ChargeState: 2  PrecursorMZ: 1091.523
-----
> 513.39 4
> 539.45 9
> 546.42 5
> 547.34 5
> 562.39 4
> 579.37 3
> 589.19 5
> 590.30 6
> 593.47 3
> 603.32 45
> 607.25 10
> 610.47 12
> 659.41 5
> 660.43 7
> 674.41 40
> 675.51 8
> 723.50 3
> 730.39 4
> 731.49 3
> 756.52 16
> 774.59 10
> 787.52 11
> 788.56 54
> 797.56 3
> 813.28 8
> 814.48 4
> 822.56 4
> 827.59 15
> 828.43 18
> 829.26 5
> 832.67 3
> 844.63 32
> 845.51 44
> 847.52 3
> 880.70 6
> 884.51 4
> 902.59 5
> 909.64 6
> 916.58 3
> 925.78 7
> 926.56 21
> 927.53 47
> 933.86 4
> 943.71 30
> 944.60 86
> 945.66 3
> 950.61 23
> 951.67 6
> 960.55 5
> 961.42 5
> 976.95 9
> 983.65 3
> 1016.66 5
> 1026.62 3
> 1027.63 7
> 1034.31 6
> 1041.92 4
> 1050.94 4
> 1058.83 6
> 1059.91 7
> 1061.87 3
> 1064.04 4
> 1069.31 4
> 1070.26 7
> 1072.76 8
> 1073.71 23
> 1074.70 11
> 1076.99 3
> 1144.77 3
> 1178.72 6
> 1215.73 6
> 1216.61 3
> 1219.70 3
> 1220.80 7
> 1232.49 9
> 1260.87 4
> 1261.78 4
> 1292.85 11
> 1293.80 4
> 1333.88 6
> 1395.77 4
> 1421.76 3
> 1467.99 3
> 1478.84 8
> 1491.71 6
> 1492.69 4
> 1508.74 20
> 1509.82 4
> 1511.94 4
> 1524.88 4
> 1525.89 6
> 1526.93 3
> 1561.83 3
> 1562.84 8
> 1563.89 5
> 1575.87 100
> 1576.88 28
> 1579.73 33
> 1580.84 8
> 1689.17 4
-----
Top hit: SENYLPGENDIYIAPAM[+15.9949]IR [99%]
Molecular formula: C96H148N24O32S
Cleavages seen: 10 of 18
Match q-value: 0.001
Protein: Transcription termination factor Rho (rho, A0A1M5QG38)
Location: 210-228
Taxon: Butyrivibrio fibrisolvens
Residues whose order the peaks leave open: S1-N3, Y4-L5, D10-I11, P15-R19
Interpreted peaks:
603.32,y5
674.41,y6
787.52,y7
950.61,y8
1178.72,y10
1292.85,y11
1421.76,y12
1478.84,y13
1575.87,y14
788.56,y14^2
926.56,y16^2
607.25,b5
1232.49,b11
1395.77,b12
1508.74,b13
1579.73,b14
590.30,b5-NH3
1491.71,b13-NH3
1561.83,b14-H2O
1562.84,b14-NH3
579.37,a5
675.51,y6 M+1
951.67,y8 M+1
1293.80,y11 M+1
1492.69,b13-NH3 M+1
1509.82,b13 M+1
1563.89,b14-NH3 M+1
1576.88,y14 M+1
1580.84,b14 M+1

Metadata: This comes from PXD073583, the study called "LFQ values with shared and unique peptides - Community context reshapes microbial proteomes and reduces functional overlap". The peptides result from digestion with trypsin. Fragmentation = CID. Low-resolution MS/MS; allow 0.5 m/z on fragment masses.